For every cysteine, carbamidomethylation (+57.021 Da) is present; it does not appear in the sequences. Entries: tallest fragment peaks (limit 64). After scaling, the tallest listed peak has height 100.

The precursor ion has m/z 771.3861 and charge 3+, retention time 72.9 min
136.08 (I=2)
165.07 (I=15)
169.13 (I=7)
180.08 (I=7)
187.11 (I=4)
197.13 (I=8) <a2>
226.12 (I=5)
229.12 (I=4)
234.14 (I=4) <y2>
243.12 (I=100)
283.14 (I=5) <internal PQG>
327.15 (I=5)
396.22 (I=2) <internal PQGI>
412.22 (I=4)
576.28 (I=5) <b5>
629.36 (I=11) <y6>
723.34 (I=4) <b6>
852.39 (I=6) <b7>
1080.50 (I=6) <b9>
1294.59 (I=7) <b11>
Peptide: (pyro)-QLVDHFEIDVDIFEPQGISK (90%)
Molecular formula: C106H158N24O34
Theoretical neutral mass: 2311.1372 Da
Backbone bonds with an ion: 7 of 19
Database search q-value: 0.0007
Species: Equus caballus
Observed mass: 2311.136 Da
Order not shown by the fragments: Q1-H5, I8-D9, V10-D11, I12-E14, P15-I18, S19-K20

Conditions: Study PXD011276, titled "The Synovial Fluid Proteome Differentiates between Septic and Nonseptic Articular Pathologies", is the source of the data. This sample is of Equus caballus origin. The sample was digested using trypsin. Run on Q Exactive.